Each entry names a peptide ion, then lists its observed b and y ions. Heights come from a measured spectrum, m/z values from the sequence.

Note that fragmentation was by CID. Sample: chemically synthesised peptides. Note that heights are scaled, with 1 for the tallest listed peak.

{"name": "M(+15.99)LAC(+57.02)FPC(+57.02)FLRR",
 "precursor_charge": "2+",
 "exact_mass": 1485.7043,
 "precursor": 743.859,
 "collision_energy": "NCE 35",
 "mz": [261.127,331.220,332.164,376.205,424.732,444.304,492.194,498.266,578.281,591.373,613.800,639.263,670.342,736.316,848.456,896.346,995.524,1043.415,1155.555,1156.499,1226.592,1312.600,1339.676],
 "abundance": [0.27,0.20,0.61,0.03,0.34,0.30,0.38,0.66,0.72,0.16,0.67,0.55,0.78,0.65,0.75,0.04,0.12,0.03,0.11,0.23,0.02,1.00,0.01],
 "label": ["b2+","y2+","b3+","y5++","y6++","y3+","b4+","y7++","y8++","y4+","y9++","b5+","y10++","b6+","y6+","b7+","y7+","b8+","y8+","b9+","y9+","b10+","y10+"]}

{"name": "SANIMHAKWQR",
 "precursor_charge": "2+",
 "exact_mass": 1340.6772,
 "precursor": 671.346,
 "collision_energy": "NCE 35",
 "mz": [273.119,303.178,344.698,363.174,386.203,413.228,427.221,478.748,489.257,517.244,520.261,535.290,584.290,592.311,617.352,627.830,654.303,688.389,725.340,825.448,853.435,956.488,1039.514,1069.572,1167.573,1183.615,1254.652],
 "abundance": [0.17,0.11,0.02,0.02,0.16,0.15,0.04,0.17,0.50,0.10,0.03,0.23,0.16,0.52,0.76,0.33,0.94,0.62,0.29,1.00,0.22,0.88,0.08,0.10,0.20,0.02,0.01],
 "label": ["b3+","y2+","y5++","b7++","b4+","y6++","b8++","y7++","y3+","b5+","b9++","y8++","b10++","y9++","y4+","y10++","b6+","y5+","b7+","y6+","b8+","y7+","b9+","y8+","b10+","y9+","y10+"]}

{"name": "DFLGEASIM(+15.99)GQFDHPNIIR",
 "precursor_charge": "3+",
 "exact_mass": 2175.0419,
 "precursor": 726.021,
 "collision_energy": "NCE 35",
 "mz": [258.169,263.103,288.203,306.695,375.224,376.187,401.287,432.738,433.208,506.272,562.251,570.301,598.812,612.383,633.288,672.330,728.872,749.442,772.388,782.840,807.906,831.367,833.404,864.469,872.428,900.939,944.930,980.439,1001.472,1011.537,1031.015,1037.461,1139.596,1165.519,1196.617,1312.588,1343.652,1427.615],
 "abundance": [0.01,0.09,0.01,0.01,0.02,0.09,0.01,0.02,0.04,0.03,0.11,0.03,0.14,0.09,0.11,0.28,0.01,0.01,0.40,0.03,0.53,0.01,0.02,0.01,0.20,1.00,0.01,0.05,0.01,0.01,0.01,0.01,0.01,0.01,0.01,0.01,0.01,0.01],
 "label": ["y4++","b2+","y2+","y5++","y6++","b3+","y3+","y7++","b4+","y8++","b5+","y9++","y10++","y5+","b6+","y11++","y12++","y6+","y13++","b14++","y14++","b15++","b8+","y7+","y15++","y16++","b17++","b9+","b18++","y8+","y18++","b10+","y9+","b11+","y10+","b12+","y11+","b13+"]}

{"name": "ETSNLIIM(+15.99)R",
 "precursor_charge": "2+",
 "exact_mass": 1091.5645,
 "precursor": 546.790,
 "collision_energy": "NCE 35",
 "mz": [175.119,231.098,318.130,322.154,331.207,388.228,431.744,432.173,435.238,482.268,548.323,658.341,661.407,771.425,775.449,862.482,918.460,963.529],
 "abundance": [0.05,0.02,0.01,0.26,0.01,0.02,0.08,0.08,1.00,0.03,0.03,0.06,0.15,0.02,0.04,0.09,0.02,0.01],
 "label": ["y1+","b2+","b3+","y2+","y5++","y6++","y7++","b4+","y3+","y8++","y4+","b6+","y5+","b7+","y6+","y7+","b8+","y8+"]}

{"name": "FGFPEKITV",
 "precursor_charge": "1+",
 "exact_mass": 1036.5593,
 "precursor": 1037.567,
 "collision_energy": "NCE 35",
 "mz": [332.218,352.166,449.218,460.313,578.261,589.356,686.408,706.356,819.440,833.477,890.498,920.488],
 "abundance": [0.01,0.01,0.01,0.05,0.05,0.01,0.27,0.20,1.00,0.07,0.01,0.41],
 "label": ["y3+","b3+","b4+","y4+","b5+","y5+","y6+","b6+","b7+","y7+","y8+","b8+"]}

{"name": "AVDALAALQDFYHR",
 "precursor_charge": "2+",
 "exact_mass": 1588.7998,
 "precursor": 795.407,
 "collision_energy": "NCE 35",
 "mz": [286.140,312.178,357.177,470.261,475.241,489.743,525.262,541.298,560.780,612.335,617.322,622.310,652.841,708.351,710.354,725.419,737.337,853.478,865.395,968.505,978.479,1049.516,1115.573,1120.553,1233.637,1278.636,1304.675,1415.695,1419.702],
 "abundance": [0.06,0.11,0.11,0.09,0.18,0.01,0.03,0.16,0.09,0.25,0.10,0.37,0.25,0.02,0.26,0.16,0.38,0.04,0.79,0.07,0.76,1.00,0.05,0.86,0.13,0.03,0.02,0.13,0.03],
 "label": ["b3+","y2+","b4+","b5+","y3+","y7++","y8++","b6+","y9++","b7+","y10++","y4+","y11++","b13++","y12++","b8+","y5+","b9+","y6+","b10+","y7+","y8+","b11+","y9+","y10+","b12+","y11+","b13+","y12+"]}

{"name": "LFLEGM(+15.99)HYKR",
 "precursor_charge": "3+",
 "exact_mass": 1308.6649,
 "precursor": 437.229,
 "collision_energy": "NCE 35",
 "mz": [175.119,261.160,302.172,303.214,374.244,404.200,466.277,468.721,503.286,504.236,525.263,560.308,568.284,598.798,603.336,750.372,807.393,844.402,936.436],
 "abundance": [0.01,0.12,0.01,0.01,0.01,0.05,0.01,0.10,0.01,0.01,1.00,0.01,0.01,0.15,0.01,0.01,0.01,0.01,0.01],
 "label": ["y1+","b2+","y4++","y2+","b3+","y6++","y3+","y7++","b4+","b8++","y8++","b5+","b9++","y9++","y4+","y5+","y6+","b7+","y7+"]}

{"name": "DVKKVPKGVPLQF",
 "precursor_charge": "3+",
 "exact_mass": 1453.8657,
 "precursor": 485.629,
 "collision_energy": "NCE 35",
 "mz": [166.086,172.102,215.103,236.150,285.684,294.145,334.211,343.198,398.258,407.229,426.769,443.263,471.293,476.303,492.797,504.282,524.829,556.845,570.361,581.371,603.350,620.892,645.401,660.372,667.414,670.427,788.466,795.509,852.530,885.519,951.599,1048.651,1161.735],
 "abundance": [0.10,0.01,0.01,0.01,0.01,0.02,0.01,0.01,0.02,0.01,0.07,0.01,0.02,0.08,0.01,0.05,0.01,0.01,0.02,0.21,0.01,0.01,1.00,0.01,0.01,0.01,0.01,0.01,0.01,0.01,0.01,0.01,0.01],
 "label": ["y1+","b3++","b2+","b4++","b5++","y2+","b6++","b3+","b7++","y3+","b8++","y8++","b4+","b9++","y9++","y4+","b10++","y10++","b5+","b11++","y5+","y11++","b12++","y6+","b6+","y12++","y7+","b7+","b8+","y8+","b9+","b10+","b11+"]}

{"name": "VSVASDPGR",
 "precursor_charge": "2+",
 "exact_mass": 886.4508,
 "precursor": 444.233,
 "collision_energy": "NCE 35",
 "mz": [175.119,187.108,232.140,266.130,286.176,329.193,351.182,357.213,394.698,444.245,531.252,559.272,602.289,656.325,701.358,713.346,788.390],
 "abundance": [0.01,0.19,0.01,0.01,0.14,0.86,0.48,0.33,0.09,0.01,0.90,0.21,1.00,0.01,0.60,0.01,0.11],
 "label": ["y1+","b2+","y2+","y5++","b3+","y3+","y7++","b4+","y8++","b5+","y5+","b6+","y6+","b7+","y7+","b8+","y8+"]}

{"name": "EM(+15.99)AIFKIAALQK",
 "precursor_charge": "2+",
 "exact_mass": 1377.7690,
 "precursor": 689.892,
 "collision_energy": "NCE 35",
 "mz": [275.171,277.085,322.211,348.122,386.258,388.255,425.231,459.293,461.206,496.268,516.334,530.330,551.853,552.810,608.275,625.370,643.414,736.370,771.509,849.454,918.577,920.491,991.528,1031.661,1102.698,1104.612,1232.671],
 "abundance": [0.07,0.10,0.01,0.15,0.01,0.18,0.01,0.21,0.10,0.02,0.10,0.36,0.31,0.02,0.08,0.49,0.37,0.03,0.51,0.13,1.00,0.14,0.11,0.26,0.39,0.18,0.12],
 "label": ["y2+","b2+","y6++","b3+","y7++","y3+","b7++","y4+","b4+","b9++","y9++","y5+","y10++","b10++","b5+","y11++","y6+","b6+","y7+","b7+","y8+","b8+","b9+","y9+","y10+","b10+","b11+"]}

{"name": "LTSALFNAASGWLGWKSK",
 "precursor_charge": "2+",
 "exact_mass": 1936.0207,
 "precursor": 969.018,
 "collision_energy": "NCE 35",
 "mz": [302.171,362.240,373.208,486.292,548.319,560.301,605.341,633.361,718.425,726.375,747.404,782.917,818.436,818.441,852.449,861.952,889.478,895.965,904.504,912.476,961.525,976.510,1033.531,1048.557,1119.595,1190.632,1219.611,1304.675,1332.695,1389.716,1451.743,1564.827,1575.795,1635.864,1703.890,1722.896,1790.922],
 "abundance": [0.01,0.16,0.14,0.14,0.11,0.05,0.55,0.09,0.52,0.20,0.12,0.21,0.38,0.38,0.13,0.31,0.19,0.12,0.41,0.17,1.00,0.02,0.06,0.84,0.82,0.55,0.12,0.81,0.14,0.06,0.67,0.14,0.07,0.01,0.05,0.02,0.05],
 "label": ["b3+","y3+","b4+","b5+","y4+","y10++","y5+","b6+","y6+","y13++","b7+","y14++","y15++","b8+","b16++","y16++","b9+","b17++","y7+","y17++","y8+","b10+","b11+","y9+","y10+","y11+","b12+","y12+","b13+","b14+","y13+","y14+","b15+","y15+","b16+","y16+","b17+"]}